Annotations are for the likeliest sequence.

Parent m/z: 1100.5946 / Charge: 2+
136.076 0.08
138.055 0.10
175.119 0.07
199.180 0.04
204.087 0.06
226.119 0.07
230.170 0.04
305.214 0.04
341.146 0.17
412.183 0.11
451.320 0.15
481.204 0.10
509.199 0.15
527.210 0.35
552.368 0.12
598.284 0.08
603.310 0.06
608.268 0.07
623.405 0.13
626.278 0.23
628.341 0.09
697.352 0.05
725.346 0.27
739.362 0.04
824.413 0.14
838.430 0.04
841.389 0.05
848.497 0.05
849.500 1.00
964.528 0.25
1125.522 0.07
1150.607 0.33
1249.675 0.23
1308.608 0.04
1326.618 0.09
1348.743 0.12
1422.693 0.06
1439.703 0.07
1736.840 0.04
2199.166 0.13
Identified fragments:
ion	m/z
a(2)	199.180
internal-PGA	226.119
cleaved tag	305.214
internal-PGAD	341.146
internal-PGADA	412.183
y(1)	451.320
internal-PGADAD	527.210
y(2)	552.368
y(3)	623.405
y(5)	849.500
y(6)	964.528
y(7)	1150.607
y(8)	1249.675
y(9)	1348.743
Rank 1: IIPGADADVVVWDPEATK[TMTpro]
Confidence: fairly confident
PTMs: a TMTpro tag on K18; Precursor neutral mass: 2199.175 Da

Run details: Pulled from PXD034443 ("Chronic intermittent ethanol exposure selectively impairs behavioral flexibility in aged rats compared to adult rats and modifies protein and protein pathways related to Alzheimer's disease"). Species of origin: Rattus norvegicus. The sample: material: hippocampus; time: young adult (8 weeks old at start); tmt mix: ethanol gavage and water gavage rats; fraction: 17. The enzyme used for digestion was trypsin. The spectra were recorded on Q Exactive HF.